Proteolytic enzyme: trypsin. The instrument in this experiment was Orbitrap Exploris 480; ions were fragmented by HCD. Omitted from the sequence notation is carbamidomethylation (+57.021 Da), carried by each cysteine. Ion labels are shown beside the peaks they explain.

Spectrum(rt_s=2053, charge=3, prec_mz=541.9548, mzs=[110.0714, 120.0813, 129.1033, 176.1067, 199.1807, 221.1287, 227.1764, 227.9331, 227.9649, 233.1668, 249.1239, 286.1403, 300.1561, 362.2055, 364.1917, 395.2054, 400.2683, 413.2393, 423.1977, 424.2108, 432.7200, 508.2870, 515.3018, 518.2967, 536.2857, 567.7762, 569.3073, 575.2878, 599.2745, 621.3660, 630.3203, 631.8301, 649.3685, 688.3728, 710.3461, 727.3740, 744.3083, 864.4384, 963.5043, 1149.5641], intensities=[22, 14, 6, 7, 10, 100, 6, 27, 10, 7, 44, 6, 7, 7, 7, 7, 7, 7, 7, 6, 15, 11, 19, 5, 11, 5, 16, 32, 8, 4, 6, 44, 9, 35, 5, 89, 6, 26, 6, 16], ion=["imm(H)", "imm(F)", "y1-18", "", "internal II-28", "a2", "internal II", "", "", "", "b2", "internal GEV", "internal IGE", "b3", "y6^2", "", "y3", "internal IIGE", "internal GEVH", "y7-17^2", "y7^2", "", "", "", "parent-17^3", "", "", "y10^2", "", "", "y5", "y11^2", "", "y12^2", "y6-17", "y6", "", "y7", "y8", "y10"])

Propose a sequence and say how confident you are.
TFIIGEVHPDDRPK
Confidence: 99%

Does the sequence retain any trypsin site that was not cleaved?
It has none.

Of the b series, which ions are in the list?
b2 and b3.